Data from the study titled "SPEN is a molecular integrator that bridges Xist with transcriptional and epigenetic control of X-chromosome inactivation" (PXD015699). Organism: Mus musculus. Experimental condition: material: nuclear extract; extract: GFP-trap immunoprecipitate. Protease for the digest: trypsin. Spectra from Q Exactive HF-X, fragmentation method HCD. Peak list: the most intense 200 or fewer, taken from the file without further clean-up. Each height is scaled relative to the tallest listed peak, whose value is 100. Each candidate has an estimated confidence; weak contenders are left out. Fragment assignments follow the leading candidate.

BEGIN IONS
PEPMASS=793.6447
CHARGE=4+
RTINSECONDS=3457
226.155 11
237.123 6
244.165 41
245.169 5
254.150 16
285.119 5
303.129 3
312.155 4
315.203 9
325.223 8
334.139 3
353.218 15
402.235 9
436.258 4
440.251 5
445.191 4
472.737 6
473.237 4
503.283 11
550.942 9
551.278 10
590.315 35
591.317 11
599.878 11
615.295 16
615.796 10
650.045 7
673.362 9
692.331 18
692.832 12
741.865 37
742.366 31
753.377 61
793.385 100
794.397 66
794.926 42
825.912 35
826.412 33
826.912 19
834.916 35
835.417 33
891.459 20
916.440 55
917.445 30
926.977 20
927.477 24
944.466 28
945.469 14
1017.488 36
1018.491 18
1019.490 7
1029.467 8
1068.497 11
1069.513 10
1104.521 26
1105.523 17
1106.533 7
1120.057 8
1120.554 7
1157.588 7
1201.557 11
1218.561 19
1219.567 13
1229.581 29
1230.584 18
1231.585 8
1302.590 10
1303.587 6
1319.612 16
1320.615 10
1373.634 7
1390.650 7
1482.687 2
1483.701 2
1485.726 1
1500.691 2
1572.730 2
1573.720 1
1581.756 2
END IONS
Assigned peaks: 226.155: y2-H2O, 244.165: y2, 245.169: y2 M+1, 254.150: internal-PGV, 285.119: internal-TNS-H2O, 303.129: internal-TNS, 312.155: b3-H2O, 315.203: y3, 353.218: internal-PGVV, 402.235: y4, 440.251: internal-PGVVS, 445.191: b4, 472.737: b8++, 473.237: b8++ M+1, 503.283: y5, 590.315: y6, 591.317: y6 M+1, 615.295: b11++, 615.796: b11++ M+1, 692.331: b13++, 692.832: b13++ M+1, 741.865: b14++, 742.366: b14++ M+1, 753.377: y7, 825.912: b16-H2O++, 826.412: b16-H2O++ M+1, 826.912: b16-H2O++ M+2, 834.916: b16++, 835.417: b16++ M+1, 891.459: b17++, 916.440: y8, 917.445: y8 M+1, 926.977: b18++, 927.477: b18++ M+1, 944.466: b8, 945.469: b8 M+1, 1017.488: y9, 1018.491: y9 M+1, 1019.490: y9 M+2, 1104.521: y10, 1105.523: y10 M+1, 1106.533: y10 M+2, 1120.057: b22-NH3++, 1120.554: b22-NH3++ M+1, 1218.561: y11, 1219.567: y11 M+1, 1229.581: b11, 1230.584: b11 M+1, 1231.585: b11 M+2, 1302.590: y12-NH3, 1303.587: y12-NH3 M+1, 1319.612: y12, 1320.615: y12 M+1, 1390.650: y13, 1485.726: y14-H2O
Candidate sequences: {"VTEDKKQDPGMPGVVSLATNSTYYSTSAPK": "very strong, 99%"}
PTMs: none
Formula: C137H219N35O49S
Intensity explained: 74%
Bonds covered: 18 of 29
Source protein: Protein Shroom2 (Shroom2, A2ALU4)
Location: 1244-1273
Precursor neutral mass: 3170.550 Da
Order not shown by the fragments: V1-D4, K5-D8, P9-M11, P12-G13, V15-S16, P29-K30